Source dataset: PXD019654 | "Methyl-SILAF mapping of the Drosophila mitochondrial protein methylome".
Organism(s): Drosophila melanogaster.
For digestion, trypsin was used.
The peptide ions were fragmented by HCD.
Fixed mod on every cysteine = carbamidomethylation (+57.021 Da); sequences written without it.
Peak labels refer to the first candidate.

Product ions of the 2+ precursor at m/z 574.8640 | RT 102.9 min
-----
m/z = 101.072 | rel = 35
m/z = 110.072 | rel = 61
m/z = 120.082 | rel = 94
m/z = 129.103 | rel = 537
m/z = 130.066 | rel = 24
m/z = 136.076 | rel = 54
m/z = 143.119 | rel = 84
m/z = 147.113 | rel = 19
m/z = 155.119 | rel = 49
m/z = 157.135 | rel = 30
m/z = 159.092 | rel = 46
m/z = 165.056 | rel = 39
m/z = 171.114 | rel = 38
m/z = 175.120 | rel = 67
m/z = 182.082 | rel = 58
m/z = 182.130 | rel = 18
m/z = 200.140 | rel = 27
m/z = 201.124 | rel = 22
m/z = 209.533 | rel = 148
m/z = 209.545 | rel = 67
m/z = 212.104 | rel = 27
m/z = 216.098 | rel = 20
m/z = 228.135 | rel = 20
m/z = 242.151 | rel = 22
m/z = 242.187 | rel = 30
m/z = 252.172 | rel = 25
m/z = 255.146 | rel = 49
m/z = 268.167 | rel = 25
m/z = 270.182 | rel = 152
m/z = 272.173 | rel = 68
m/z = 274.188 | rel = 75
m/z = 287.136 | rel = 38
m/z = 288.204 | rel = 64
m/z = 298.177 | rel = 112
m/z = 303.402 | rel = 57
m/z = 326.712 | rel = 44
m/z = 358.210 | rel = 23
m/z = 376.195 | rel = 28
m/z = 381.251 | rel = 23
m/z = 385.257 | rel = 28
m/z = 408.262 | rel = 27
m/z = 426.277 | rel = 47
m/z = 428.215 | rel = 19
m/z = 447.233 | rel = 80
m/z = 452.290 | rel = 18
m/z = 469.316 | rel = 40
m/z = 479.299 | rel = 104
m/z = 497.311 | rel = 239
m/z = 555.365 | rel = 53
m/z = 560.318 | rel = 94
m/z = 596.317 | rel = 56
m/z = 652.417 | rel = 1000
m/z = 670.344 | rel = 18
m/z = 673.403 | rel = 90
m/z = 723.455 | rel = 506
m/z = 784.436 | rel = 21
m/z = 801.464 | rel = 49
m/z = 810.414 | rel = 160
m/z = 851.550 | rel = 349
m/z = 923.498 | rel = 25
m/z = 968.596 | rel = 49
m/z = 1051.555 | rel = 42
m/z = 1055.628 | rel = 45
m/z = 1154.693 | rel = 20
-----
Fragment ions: 143.119: int. GI-CO, 171.114: int. GI, 175.120: y1, 200.140: int. KA, 242.187: int. IK, 255.146: y2-NH3, 268.167: int. PGI, 270.182: a3, 272.173: y2, 298.177: b3, 326.712: y6^2+, 381.251: int. PGII, 385.257: y3, 408.262: b4-H2O, 426.277: b4, 469.316: a5, 479.299: b5-H2O, 497.311: b5, 555.365: y5, 652.417: y6, 723.455: y7, 851.550: y8
Putative peptide: (fo)-VGIKAPGIIPR
Confidence: 0.85
PTMs: formylation on the N-terminus
Calculated mass: 1147.7077 Da
Error: +5.0 ppm
Source protein: ATP synthase subunit alpha, mitochondrial (blw, P35381)
Position in protein: 171-181
Species: Drosophila melanogaster
Neutral mass: 1147.713 Da